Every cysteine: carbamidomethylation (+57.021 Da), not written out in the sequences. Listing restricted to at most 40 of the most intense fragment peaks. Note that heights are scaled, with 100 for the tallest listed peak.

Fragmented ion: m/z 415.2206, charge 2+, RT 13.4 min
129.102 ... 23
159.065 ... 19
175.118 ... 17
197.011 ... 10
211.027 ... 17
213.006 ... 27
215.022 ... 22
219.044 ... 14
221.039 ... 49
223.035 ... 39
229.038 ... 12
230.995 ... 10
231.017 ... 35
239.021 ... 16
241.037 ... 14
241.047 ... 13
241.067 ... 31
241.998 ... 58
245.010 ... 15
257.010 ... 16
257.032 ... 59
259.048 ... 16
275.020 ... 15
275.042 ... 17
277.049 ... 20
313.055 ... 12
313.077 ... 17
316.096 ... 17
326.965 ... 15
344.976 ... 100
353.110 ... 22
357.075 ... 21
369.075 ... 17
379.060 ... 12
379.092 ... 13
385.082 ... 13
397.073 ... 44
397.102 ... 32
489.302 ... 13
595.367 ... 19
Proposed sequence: SM[Oxidation]GLIHR
Confidence in the match: doubtful
Runners-up: none
Assignments:
129.102 ... 23 <unknown>
159.065 ... 19 <unknown>
175.118 ... 17 <y_1>
197.011 ... 10 <unknown>
211.027 ... 17 <unknown>
213.006 ... 27 <unknown>
215.022 ... 22 <unknown>
219.044 ... 14 <unknown>
221.039 ... 49 <unknown>
223.035 ... 39 <unknown>
229.038 ... 12 <unknown>
230.995 ... 10 <unknown>
231.017 ... 35 <unknown>
239.021 ... 16 <unknown>
241.037 ... 14 <unknown>
241.047 ... 13 <unknown>
241.067 ... 31 <unknown>
241.998 ... 58 <unknown>
245.010 ... 15 <unknown>
257.010 ... 16 <unknown>
257.032 ... 59 <unknown>
259.048 ... 16 <unknown>
275.020 ... 15 <unknown>
275.042 ... 17 <unknown>
277.049 ... 20 <unknown>
313.055 ... 12 <unknown>
313.077 ... 17 <unknown>
316.096 ... 17 <unknown>
326.965 ... 15 <unknown>
344.976 ... 100 <unknown>
353.110 ... 22 <unknown>
357.075 ... 21 <unknown>
369.075 ... 17 <unknown>
379.060 ... 12 <unknown>
379.092 ... 13 <unknown>
385.082 ... 13 <unknown>
397.073 ... 44 <unknown>
397.102 ... 32 <unknown>
489.302 ... 13 <unknown>
595.367 ... 19 <y_5>

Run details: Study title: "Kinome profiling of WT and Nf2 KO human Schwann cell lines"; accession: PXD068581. Sample from Homo sapiens. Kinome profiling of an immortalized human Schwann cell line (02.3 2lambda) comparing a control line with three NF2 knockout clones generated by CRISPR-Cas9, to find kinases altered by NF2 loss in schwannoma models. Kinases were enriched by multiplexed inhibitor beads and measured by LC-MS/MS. The sample: strain: hTERT ipn02.3 2lambda Schwann cell line; material: cultured Schwann cells; genotype: NF2 knockout; clone: NF2 knockout clone 3; medium: DMEM with 10% fetal bovine serum; extract: multiplexed kinase inhibitor bead (MIB) enrichment. The peptides come from proteins digested with trypsin. Acquired on Q Exactive HF with HCD.